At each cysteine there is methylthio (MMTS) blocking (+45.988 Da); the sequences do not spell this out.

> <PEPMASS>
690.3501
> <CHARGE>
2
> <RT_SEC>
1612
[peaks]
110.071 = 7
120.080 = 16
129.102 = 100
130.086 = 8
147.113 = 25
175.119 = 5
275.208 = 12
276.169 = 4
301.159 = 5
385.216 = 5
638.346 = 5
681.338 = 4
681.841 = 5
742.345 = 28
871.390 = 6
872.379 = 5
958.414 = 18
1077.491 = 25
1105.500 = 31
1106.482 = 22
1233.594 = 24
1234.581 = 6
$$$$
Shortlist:
#1 LRDQNDESFKK, probability 99%
Modifications: none
Calculated monoisotopic mass: 1378.6841 Da
Precursor error: +1.1 ppm
Intensity explained: 87%
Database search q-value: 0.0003
Protein: RING finger protein PSH1 (PSH1, Q12161)
Location: 96-106
Observed mass: 1378.686 Da
Annotation:
* 129.102 = y1-H2O
* 1105.500 = b9
* 742.345 = b6
* 147.113 = y1
* 1077.491 = a9
* 1233.594 = b10
* 958.414 = b8
* 120.080 = imm F
* 275.208 = y2
* 130.086 = y1-NH3
* 871.390 = b7
* 681.841 = precursor-NH3++
* 638.346 = y5
* 385.216 = b3
* 681.338 = precursor-H2O++
* 276.169 = internal FK

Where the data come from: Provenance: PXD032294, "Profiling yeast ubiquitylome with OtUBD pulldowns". The analysed material came from Saccharomyces cerevisiae. The protease used was trypsin. Acquisition instrument: Q Exactive.